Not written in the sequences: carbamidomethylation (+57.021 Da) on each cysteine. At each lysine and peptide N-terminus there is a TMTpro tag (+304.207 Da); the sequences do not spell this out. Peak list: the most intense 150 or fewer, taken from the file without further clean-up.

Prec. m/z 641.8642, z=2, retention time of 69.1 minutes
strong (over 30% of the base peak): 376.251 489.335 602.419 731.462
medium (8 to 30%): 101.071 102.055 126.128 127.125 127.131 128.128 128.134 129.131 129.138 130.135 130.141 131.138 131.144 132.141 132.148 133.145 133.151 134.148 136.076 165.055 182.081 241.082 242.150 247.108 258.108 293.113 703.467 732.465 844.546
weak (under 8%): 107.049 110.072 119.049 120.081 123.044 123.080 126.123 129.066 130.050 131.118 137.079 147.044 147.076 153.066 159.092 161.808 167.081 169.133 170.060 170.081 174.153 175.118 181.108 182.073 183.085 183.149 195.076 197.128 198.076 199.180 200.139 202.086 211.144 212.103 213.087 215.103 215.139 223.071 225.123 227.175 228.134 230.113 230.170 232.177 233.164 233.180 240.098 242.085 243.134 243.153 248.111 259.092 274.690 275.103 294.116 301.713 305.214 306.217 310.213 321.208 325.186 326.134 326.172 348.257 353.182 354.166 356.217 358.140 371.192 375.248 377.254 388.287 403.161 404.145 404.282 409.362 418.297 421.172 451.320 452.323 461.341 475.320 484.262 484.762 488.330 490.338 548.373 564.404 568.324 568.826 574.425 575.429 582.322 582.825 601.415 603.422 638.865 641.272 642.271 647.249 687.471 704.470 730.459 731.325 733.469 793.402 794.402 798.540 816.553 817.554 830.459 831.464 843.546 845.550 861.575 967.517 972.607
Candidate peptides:
#1 ALLELQEY (99%)
Mods: only the fixed ones
Elemental formula: C53[13C]7H96N10[15N]2O18
Monoisotopic mass: 1281.7141 Da
Error: -0.2 ppm
Explained intensity: 80%
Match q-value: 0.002
Protein: Inosine triphosphate pyrophosphatase (ITPA, Q9BY32)
Protein positions: 181-188
Organism: Homo sapiens
Neutral mass: 1281.714 Da
Cleavage: one end was not made by the enzyme
Order not fixed by the main ion series: none
Labelled peaks: 101.071 imm Q, 102.055 imm E, 126.123 tag reporter, 126.128 tag reporter, 127.125 tag reporter, 127.131 tag reporter, 128.128 tag reporter, 128.134 tag reporter, 129.131 tag reporter, 129.138 tag reporter, 130.135 tag reporter, 130.141 tag reporter, 131.138 tag reporter, 131.144 tag reporter, 132.141 tag reporter, 132.148 tag reporter, 133.145 tag reporter, 133.151 tag reporter, 134.148 tag reporter, 136.076 imm Y, 137.079 imm Y iso1, 182.081 y1, 183.085 y1 iso1, 199.180 internal LL-CO, 215.139 internal LE-CO, 225.123 internal LE-H2O, 227.175 internal LL, 230.113 internal QE-CO, 240.098 internal QE-H2O, 242.150 internal LQ, 243.134 internal LE, 243.153 internal LQ iso1, 258.108 internal QE, 293.113 y2-H2O, 294.116 y2-H2O iso1, 305.214 intact tag, 306.217 intact tag iso1, 348.257 a1, 353.182 internal ELQ-H2O, 356.217 internal LLE, 371.192 internal ELQ, 376.251 b1, 377.254 b1 iso1, 421.172 y3-H2O, 461.341 a2, 489.335 b2, 490.338 b2 iso1, 574.425 a3, 575.429 a3 iso1, 602.419 b3, 603.422 b3 iso1, 703.467 a4, 704.470 a4 iso1, 731.462 b4, 732.465 b4 iso1, 733.469 b4 iso2, 816.553 a5, 817.554 a5 iso1, 844.546 b5, 845.550 b5 iso1, 972.607 b6

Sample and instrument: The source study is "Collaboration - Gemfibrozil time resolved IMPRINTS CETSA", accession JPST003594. The sample derives from Homo sapiens. PC3 cells treated with gemfibrozil or DMSO, heat-challenged at several temperatures, soluble proteins digested, TMT16 labelled and pooled per temperature, fractionated offline, analysed on a Q Exactive. Conditions of this sample: strain: PC3; fraction: 8. Digest: trypsin. Mass spectrometer Q Exactive, fragmentation HCD.